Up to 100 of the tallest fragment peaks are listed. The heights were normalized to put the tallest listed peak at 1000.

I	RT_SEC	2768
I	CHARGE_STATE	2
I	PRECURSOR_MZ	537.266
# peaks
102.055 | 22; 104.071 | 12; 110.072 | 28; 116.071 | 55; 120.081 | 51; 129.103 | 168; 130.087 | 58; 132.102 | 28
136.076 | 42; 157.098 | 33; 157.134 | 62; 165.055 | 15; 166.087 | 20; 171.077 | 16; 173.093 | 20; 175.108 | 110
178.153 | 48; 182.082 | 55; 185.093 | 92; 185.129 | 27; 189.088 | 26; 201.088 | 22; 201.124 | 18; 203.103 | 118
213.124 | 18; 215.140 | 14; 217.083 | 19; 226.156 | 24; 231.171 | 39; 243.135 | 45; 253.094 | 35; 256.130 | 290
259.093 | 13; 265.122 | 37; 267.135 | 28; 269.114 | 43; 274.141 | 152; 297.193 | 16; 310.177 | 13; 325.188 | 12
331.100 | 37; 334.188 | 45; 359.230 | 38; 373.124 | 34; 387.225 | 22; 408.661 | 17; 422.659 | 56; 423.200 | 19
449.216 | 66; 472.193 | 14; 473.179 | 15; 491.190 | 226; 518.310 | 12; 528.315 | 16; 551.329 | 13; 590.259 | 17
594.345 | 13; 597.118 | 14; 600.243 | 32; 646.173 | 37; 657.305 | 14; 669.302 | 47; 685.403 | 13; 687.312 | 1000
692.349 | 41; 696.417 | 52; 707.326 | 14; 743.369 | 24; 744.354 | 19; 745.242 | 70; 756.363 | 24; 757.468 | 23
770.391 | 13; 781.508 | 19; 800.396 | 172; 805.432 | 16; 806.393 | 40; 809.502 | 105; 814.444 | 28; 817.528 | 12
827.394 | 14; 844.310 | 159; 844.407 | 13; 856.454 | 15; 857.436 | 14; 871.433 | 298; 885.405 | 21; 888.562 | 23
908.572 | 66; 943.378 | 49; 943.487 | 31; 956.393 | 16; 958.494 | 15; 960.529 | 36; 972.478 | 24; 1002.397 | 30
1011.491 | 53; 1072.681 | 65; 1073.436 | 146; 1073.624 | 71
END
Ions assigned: 182.082: y1 +Y, 491.190: y4 +HDG, 590.259: y5 +V, 687.312: y6 +P, 800.396: y7 +I, 871.433: y8 +A, 972.478: y9 +T, 203.103: b2 +TT, 274.141: b3 +A, 387.225: b4 +I, 473.179: y4-18, 669.302: y6-18, 185.093: b2-18, 256.130: b3-18, 175.108: a2, 359.230: a4, 157.134: int. AI-28, 173.093: int. TA, 185.129: int. AI, 253.094: int. HD, 334.188: int. PVH, 449.216: int. PVHD, 110.072: imm. H, 136.076: imm. Y
ID: TTAIPVHDGY, 99%
Mods: none
Theoretical neutral mass: 1072.5189 Da
Share of listed intensity explained: 54%
Backbone bonds with an ion: 7 of 9
Measured neutral mass: 1072.517 Da
Stretches of unproven order: H7-G9

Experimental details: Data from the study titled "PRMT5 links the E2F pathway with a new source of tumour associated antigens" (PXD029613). Sample origin: Homo sapiens. Measurement was carried out with no protease digestion. Measured on Orbitrap Fusion Lumos.